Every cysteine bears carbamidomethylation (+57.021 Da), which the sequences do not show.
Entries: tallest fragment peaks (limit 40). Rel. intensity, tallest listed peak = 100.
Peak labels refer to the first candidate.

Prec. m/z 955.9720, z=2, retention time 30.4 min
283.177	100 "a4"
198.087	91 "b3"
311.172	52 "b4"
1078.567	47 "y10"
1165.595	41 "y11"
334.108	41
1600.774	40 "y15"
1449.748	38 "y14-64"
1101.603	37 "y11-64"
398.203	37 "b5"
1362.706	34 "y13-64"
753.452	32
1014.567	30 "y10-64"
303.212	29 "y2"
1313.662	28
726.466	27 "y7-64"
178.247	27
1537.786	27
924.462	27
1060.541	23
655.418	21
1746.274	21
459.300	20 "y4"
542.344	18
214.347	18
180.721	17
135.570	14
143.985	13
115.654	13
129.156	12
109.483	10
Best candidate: [+26.0157]-GGGLSSNFSSSNAIM[+15.9949]GVRK (confidence 0.40)
Measured neutral mass: 1909.929 Da

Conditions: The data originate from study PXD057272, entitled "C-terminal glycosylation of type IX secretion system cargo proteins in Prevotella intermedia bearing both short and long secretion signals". Organism(s): Prevotella intermedia ATCC 25611 = DSM 20706. Recorded for this sample: strain: ATCC 25611; medium: brain-heart infusion and tryptic soy broth with hemin, vitamin K and cysteine; time: 24 h growth. Cleavage enzyme: trypsin. Note that the instrument was Orbitrap Fusion Lumos.